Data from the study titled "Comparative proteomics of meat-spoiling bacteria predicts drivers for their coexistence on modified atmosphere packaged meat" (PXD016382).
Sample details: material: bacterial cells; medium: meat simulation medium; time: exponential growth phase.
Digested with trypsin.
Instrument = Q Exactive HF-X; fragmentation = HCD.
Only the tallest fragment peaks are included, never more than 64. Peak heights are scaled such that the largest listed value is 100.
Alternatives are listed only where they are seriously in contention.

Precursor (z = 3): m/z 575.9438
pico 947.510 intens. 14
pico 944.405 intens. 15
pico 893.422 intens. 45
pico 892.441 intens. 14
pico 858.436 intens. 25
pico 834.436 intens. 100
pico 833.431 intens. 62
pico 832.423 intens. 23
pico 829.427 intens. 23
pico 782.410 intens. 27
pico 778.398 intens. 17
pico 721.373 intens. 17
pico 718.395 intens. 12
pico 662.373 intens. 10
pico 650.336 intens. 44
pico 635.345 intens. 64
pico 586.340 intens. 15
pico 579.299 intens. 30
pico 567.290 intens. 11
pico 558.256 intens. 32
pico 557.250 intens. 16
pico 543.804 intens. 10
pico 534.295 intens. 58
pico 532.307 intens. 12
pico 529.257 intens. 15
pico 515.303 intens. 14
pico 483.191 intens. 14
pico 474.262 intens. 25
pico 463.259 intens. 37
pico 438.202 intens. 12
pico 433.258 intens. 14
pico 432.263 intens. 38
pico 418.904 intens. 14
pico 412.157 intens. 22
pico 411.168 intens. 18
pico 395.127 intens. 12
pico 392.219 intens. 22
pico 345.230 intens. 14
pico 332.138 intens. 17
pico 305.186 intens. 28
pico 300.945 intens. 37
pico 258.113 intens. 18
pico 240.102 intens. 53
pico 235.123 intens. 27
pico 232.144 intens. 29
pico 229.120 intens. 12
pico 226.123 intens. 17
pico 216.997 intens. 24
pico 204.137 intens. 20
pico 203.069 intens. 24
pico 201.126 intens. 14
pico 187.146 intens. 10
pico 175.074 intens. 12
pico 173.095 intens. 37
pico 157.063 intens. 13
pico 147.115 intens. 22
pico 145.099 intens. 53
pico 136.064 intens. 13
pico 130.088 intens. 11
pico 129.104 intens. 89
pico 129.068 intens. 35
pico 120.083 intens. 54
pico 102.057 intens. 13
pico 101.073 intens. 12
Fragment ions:
- 147.115: y1
- 204.137: y2
- 305.186: y3
- 392.219: y4
- 463.259: y5
- 534.295: y6
- 635.345: y7
- 782.410: y8
- 173.095: b2
- 944.405: b9
- 129.104: y1-H2O
- 130.088: y1-NH3
- 145.099: a2
- 120.083: Imm-F
Interpretation: TATM[+15.9949]HGNTNFTAASTGK, probability 0.99
Mods: oxidation on M4 | Calculated monoisotopic mass: 1724.7788 Da | Precursor mass error: +17.8 ppm | Share of listed intensity explained: 32% | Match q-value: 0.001 | Neutral mass: 1724.810 Da | Residues the ladder does not order: T1-A2, T3-N9